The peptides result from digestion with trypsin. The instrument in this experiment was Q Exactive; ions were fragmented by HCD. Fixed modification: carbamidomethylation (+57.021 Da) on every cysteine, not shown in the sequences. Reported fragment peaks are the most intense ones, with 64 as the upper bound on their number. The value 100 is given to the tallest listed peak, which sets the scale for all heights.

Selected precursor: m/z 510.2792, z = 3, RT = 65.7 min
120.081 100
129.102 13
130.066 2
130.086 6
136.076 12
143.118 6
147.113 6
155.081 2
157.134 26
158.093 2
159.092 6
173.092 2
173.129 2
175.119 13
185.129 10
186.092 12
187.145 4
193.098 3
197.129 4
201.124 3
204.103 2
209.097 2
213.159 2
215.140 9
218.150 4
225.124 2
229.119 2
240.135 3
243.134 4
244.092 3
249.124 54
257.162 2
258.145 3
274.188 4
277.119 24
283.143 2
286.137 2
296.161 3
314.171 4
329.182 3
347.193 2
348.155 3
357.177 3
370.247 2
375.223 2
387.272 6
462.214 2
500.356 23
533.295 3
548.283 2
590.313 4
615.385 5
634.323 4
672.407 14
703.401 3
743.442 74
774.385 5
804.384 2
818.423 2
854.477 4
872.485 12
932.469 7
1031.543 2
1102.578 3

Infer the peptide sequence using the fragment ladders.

Precursor neutral mass is 1527.816 Da (m/z 510.2792, charge state 3+).

The y ions, taken from the C-terminus, build up from water plus a proton (19.018):
y1 147.113: +128.095 = K
y2 218.150: +71.037 = A
y3 347.193: +129.043 = E
y4 462.214: +115.021 = D
y5 590.313: +128.099 = K
y6 703.401: +113.088 = L/I
y7 818.423: +115.022 = D
y8 932.469: +114.046 = N
y9 1031.543: +99.074 = V
y10 1102.578: +71.035 = A
The last y ion falls 426.25 short of MH+, which corresponds to a gap (residues unknown)

b series, reading in from the N-terminus, initial value a proton (1.007):
b2 185.129: +184.122 = a gap, perhaps A + L/I
b3 314.171: +129.042 = E

Between the cleavages of b 314.171 and y 1102.578, by the precursor mass: 113.08 = L/I

From these steps alone: [184.122 Da]ELAVNDLKDEAK. L = Leu or Ile.

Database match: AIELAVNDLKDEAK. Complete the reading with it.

AI weighs 184.121, for the gap of 184.122.
Calculated mass 1527.814 Da; observed 1527.816 Da.

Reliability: 0.99
Peaks accounted for: 129.10 (y1-H2O), 130.09 (y1-NH3), 147.11 (y1), 157.13 (a2), 185.13 (b2), 201.12 (y2-NH3), 218.15 (y2), 296.16 (b3-H2O), 314.17 (b3), 329.18 (y3-H2O), 347.19 (y3), 462.21 (y4), 590.31 (y5), 703.40 (y6), 818.42 (y7), 932.47 (y8), 1031.54 (y9), 1102.58 (y10)